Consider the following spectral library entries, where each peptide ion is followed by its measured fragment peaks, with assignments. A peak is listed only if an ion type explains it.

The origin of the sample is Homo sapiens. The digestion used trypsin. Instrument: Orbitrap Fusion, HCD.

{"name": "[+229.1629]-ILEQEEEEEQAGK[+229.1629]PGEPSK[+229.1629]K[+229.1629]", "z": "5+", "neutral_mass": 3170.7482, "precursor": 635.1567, "mass": [155.081, 230.170, 231.097, 240.098, 241.081, 258.108, 259.092, 284.122, 315.258, 343.254, 376.276, 415.287, 456.337, 459.312, 523.832, 539.009, 552.344, 557.383, 562.688, 585.380, 600.870, 605.375, 614.385, 648.389, 691.405, 713.439, 734.417, 777.432, 825.459, 842.482, 917.620, 971.525, 1100.559, 1200.733, 1229.600], "RelativeIntensity": [5, 75, 10, 13, 46, 11, 32, 6, 10, 33, 11, 16, 53, 60, 5, 43, 13, 8, 43, 64, 100, 34, 10, 38, 28, 47, 27, 16, 8, 41, 12, 26, 14, 14, 6], "assignment": ["int. PG", "cleaved tag", "int. EE-28", "int. EQ-18", "int. EE-18", "int. EQ", "int. EE", "int. PGE", "a(1)", "b(1)", "y(1)", "int. GK[+229.1629]", "b(2)", "y(4)(2+)", "y(5)(2+)", "y(9)(3+)", "y(6)(2+)", "a(3)", "y(10)(3+)", "b(3)", "y(7)(2+)", "y(11)(3+)", "int. QAGK[+229.1629]", "y(12)(3+)", "y(13)(3+)", "b(4)", "y(14)(3+)", "y(15)(3+)", "b(5)-17", "b(5)", "y(4)", "b(6)", "b(7)", "y(7)", "b(8)"]}
Confidence: 99%

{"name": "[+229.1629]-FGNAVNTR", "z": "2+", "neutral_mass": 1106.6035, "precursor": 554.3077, "mass": [158.093, 175.119, 230.170, 259.138, 276.164, 349.243, 373.183, 377.233, 545.797, 548.304, 560.312, 591.347, 601.338, 619.339, 718.406, 731.376, 832.446], "RelativeIntensity": [21, 57, 100, 8, 7, 6, 7, 6, 10, 26, 5, 16, 18, 38, 16, 20, 12], "assignment": ["y(1)-17", "y(1)", "cleaved tag", "y(2)-17", "y(2)", "a(1)", "y(3)-17", "b(1)", "precursor-17(2+)", "b(3)", "y(5)", "a(4)", "b(4)-18", "b(4)", "b(5)", "y(7)", "b(6)"]}
Confidence: 99%

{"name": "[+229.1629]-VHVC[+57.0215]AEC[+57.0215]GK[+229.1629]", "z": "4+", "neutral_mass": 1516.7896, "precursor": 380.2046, "mass": [133.043, 188.641, 201.086, 204.078, 217.151, 230.170, 232.074, 233.652, 260.107, 283.186, 301.242, 329.237, 361.116, 363.201, 376.274, 398.719, 415.284, 433.296, 438.302, 463.236, 466.296, 537.371, 565.364, 576.298, 593.328, 725.393], "RelativeIntensity": [68, 5, 3, 8, 3, 67, 10, 23, 3, 14, 6, 15, 6, 87, 72, 34, 4, 100, 5, 11, 94, 9, 44, 7, 5, 6], "assignment": ["C(cam) immonium", "y(1)(2+)", "int. AE", "int. C[+57.0215]A-28", "y(2)(2+)", "cleaved tag", "int. C[+57.0215]A", "b(2)(2+)", "int. VC[+57.0215]", "b(3)(2+)", "a(1)", "b(1)", "int. C[+57.0215]AE", "b(4)(2+)", "y(1)", "b(5)(2+)", "y(2)-18", "y(2)", "a(2)", "b(6)(2+)", "b(2)", "a(3)", "b(3)", "y(3)-17", "y(3)", "b(4)"]}
Confidence: 99%

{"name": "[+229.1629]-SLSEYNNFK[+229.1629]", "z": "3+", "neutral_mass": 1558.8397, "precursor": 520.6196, "mass": [120.080, 136.075, 201.097, 229.092, 230.169, 278.113, 289.207, 317.201, 376.274, 402.290, 430.285, 489.325, 499.306, 505.330, 517.316, 523.342, 618.364, 620.357, 628.350, 637.388, 646.358, 734.397, 751.427, 781.427, 809.420, 923.465, 1020.481, 1037.507], "RelativeIntensity": [29, 100, 2, 2, 32, 4, 2, 15, 66, 7, 22, 5, 10, 2, 26, 24, 20, 7, 7, 10, 59, 7, 5, 7, 12, 5, 3, 2], "assignment": ["F immonium", "Y immonium", "int. NN-28", "int. NN", "cleaved tag", "int. YN", "a(1)", "b(1)", "y(1)", "a(2)", "b(2)", "a(3)", "b(3)-18", "y(2)-18", "b(3)", "y(2)", "a(4)", "y(3)-17", "b(4)-18", "y(3)", "b(4)", "y(4)-17", "y(4)", "a(5)", "b(5)", "b(6)", "b(7)-17", "b(7)"]}
Confidence: 99%

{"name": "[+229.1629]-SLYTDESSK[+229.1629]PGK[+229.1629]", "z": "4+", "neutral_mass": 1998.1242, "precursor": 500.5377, "mass": [136.075, 199.070, 217.082, 230.170, 245.076, 265.678, 289.207, 317.201, 376.275, 402.289, 427.285, 430.286, 433.296, 444.307, 445.299, 487.822, 530.349, 531.343, 565.354, 586.857, 587.350, 593.348, 595.859, 653.373, 676.385, 694.395, 791.415, 809.422, 938.458], "RelativeIntensity": [66, 6, 16, 100, 10, 18, 5, 28, 23, 16, 10, 72, 33, 11, 7, 18, 82, 44, 12, 7, 4, 45, 14, 8, 8, 13, 5, 34, 4], "assignment": ["Y immonium", "int. TD-18", "int. TD", "cleaved tag", "int. DE", "y(3)(2+)", "a(1)", "b(1)", "y(1)", "a(2)", "int. SK[+229.1629]-18", "b(2)", "y(2)", "y(4)(2+)", "int. SK[+229.1629]", "y(5)(2+)", "y(3)", "y(6)(2+)", "a(3)", "y(7)-18(2+)", "y(7)-17(2+)", "b(3)", "y(7)(2+)", "y(8)(2+)", "b(4)-18", "b(4)", "b(5)-18", "b(5)", "b(6)"]}
Confidence: 99%

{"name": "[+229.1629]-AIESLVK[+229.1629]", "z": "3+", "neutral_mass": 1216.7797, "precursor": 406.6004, "mass": [173.128, 201.123, 230.169, 238.174, 273.212, 301.206, 376.274, 386.299, 414.290, 475.343, 515.339, 543.332, 588.425, 602.367, 612.353, 630.364, 675.457, 715.454, 725.435, 743.453], "RelativeIntensity": [9, 2, 29, 2, 7, 27, 100, 9, 39, 73, 7, 50, 4, 15, 35, 57, 2, 7, 5, 7], "assignment": ["int. SL-28", "int. SL", "cleaved tag", "y(2)(2+)", "a(1)", "b(1)", "y(1)", "a(2)", "b(2)", "y(2)", "a(3)", "b(3)", "y(3)", "a(4)", "b(4)-18", "b(4)", "y(4)", "a(5)", "b(5)-18", "b(5)"]}
Confidence: 98%